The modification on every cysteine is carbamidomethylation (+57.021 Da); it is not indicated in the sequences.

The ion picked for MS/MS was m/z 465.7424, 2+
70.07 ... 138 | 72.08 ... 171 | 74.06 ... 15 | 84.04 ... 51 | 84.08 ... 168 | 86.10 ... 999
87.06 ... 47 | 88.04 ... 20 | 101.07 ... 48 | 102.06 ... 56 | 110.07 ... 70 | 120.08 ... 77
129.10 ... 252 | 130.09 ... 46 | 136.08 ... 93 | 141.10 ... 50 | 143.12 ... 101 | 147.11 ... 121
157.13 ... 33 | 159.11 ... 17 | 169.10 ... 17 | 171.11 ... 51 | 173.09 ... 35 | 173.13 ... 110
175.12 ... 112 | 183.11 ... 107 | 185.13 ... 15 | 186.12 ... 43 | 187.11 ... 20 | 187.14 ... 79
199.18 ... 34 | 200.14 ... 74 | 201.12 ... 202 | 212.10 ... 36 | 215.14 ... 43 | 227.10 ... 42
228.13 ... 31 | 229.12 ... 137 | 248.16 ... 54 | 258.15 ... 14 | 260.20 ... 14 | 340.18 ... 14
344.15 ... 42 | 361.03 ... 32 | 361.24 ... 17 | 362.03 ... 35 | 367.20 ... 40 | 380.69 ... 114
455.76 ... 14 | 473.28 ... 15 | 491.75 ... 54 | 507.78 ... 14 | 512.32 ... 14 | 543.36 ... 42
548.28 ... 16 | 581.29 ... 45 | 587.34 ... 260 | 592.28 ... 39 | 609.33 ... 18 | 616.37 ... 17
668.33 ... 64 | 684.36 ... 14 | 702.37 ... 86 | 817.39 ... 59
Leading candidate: LDDPEITK, high, 99%
Modified residues: none
Error: -0.4 ppm
Intensity explained: 59%
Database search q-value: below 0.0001
From protein: DAD domain-containing protein (A0A7M7M662)
Residues: 743-750
Organism: Nasonia vitripennis
Interpreted peaks:
70.07 ... 138 imm P | 72.08 ... 171 ? | 74.06 ... 15 imm T | 84.04 ... 51 imm E-H2O | 84.08 ... 168 imm K-NH3 | 86.10 ... 999 imm L/I
87.06 ... 47 ? | 88.04 ... 20 imm D | 101.07 ... 48 ? | 102.06 ... 56 imm E | 110.07 ... 70 ? | 120.08 ... 77 ?
129.10 ... 252 y(1)-H2O | 130.09 ... 46 y(1)-NH3 | 136.08 ... 93 ? | 141.10 ... 50 ? | 143.12 ... 101 ? | 147.11 ... 121 y(1)
157.13 ... 33 ? | 159.11 ... 17 ? | 169.10 ... 17 ? | 171.11 ... 51 ? | 173.09 ... 35 ? | 173.13 ... 110 ?
175.12 ... 112 ? | 183.11 ... 107 ? | 185.13 ... 15 ? | 186.12 ... 43 ? | 187.11 ... 20 ? | 187.14 ... 79 int. IT-CO
199.18 ... 34 ? | 200.14 ... 74 ? | 201.12 ... 202 a(2) | 212.10 ... 36 ? | 215.14 ... 43 int. IT | 227.10 ... 42 int. PE
228.13 ... 31 ? | 229.12 ... 137 b(2) | 248.16 ... 54 y(2) | 258.15 ... 14 ? | 260.20 ... 14 ? | 340.18 ... 14 int. PEI
344.15 ... 42 b(3) | 361.03 ... 32 ? | 361.24 ... 17 y(3) | 362.03 ... 35 ? | 367.20 ... 40 ? | 380.69 ... 114 ?
455.76 ... 14 ? | 473.28 ... 15 ? | 491.75 ... 54 ? | 507.78 ... 14 ? | 512.32 ... 14 ? | 543.36 ... 42 ?
548.28 ... 16 ? | 581.29 ... 45 ? | 587.34 ... 260 y(5) | 592.28 ... 39 ? | 609.33 ... 18 ? | 616.37 ... 17 ?
668.33 ... 64 ? | 684.36 ... 14 y(6)-H2O | 702.37 ... 86 y(6) | 817.39 ... 59 y(7)

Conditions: This one is from Nasonia vitripennis. Protease used: trypsin. What were the spectra measured on? Q Exactive HF.